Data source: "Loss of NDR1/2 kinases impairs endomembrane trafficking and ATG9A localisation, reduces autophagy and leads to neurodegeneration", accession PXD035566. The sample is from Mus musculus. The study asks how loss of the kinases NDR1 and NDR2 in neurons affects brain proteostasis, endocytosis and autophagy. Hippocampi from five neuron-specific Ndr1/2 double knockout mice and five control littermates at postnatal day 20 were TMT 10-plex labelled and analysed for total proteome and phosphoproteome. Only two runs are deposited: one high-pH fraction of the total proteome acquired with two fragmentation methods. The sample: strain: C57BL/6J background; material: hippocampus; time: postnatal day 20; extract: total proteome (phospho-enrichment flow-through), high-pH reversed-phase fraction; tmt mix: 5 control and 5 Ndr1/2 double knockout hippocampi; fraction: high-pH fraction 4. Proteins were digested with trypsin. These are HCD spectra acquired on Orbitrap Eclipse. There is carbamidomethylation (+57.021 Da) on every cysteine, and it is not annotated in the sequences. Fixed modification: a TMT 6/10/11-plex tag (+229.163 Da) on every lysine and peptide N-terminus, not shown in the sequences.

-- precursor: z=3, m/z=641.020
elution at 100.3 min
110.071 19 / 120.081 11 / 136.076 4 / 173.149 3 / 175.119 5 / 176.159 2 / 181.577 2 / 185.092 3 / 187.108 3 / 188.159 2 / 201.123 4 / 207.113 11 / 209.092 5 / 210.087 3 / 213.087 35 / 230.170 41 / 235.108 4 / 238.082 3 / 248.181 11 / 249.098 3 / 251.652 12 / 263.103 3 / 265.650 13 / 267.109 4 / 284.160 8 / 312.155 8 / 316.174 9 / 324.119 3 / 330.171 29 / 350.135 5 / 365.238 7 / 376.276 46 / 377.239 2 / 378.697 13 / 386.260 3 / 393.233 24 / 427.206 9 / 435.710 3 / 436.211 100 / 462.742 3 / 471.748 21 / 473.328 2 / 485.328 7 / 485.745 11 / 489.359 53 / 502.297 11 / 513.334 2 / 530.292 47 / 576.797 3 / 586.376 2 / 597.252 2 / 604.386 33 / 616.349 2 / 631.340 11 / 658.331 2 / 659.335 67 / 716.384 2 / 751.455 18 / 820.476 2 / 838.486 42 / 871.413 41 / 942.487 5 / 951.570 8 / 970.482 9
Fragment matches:
110.071 H immonium
120.081 F immonium
136.076 Y immonium
185.092 internal PD-CO
201.123 internal IS
207.113 internal SF-CO
213.087 internal PD
230.170 whole tag
235.108 internal SF
249.098 internal HE-H2O
263.103 internal FD
265.650 b2++
267.109 internal HE
312.155 internal PDV
330.171 b3++
350.135 internal SFD
365.238 a1
376.276 y1
378.697 b4++
393.233 b1
427.206 b5-H2O++
436.211 b5++
485.745 b6++
489.359 y2
502.297 a2
530.292 b2
576.797 b8-H2O++
586.376 y3-H2O
604.386 y3
631.340 a3
659.335 b3
751.455 y4
820.476 y5-H2O
838.486 y5
871.413 b5
942.487 a6
951.570 y6
970.482 b6
Top hit: YHEPDVISFDLK, probability 0.99
Monoisotopic mass: 1920.0399 Da; Matched intensity: 86%; Backbone bonds with an ion: 11 of 11; Source protein: Contactin-associated protein-like 4 (Cntnap4, Q99P47); Protein positions: 1087-1098; Taxon: Mus musculus; Residues the ladder does not order: none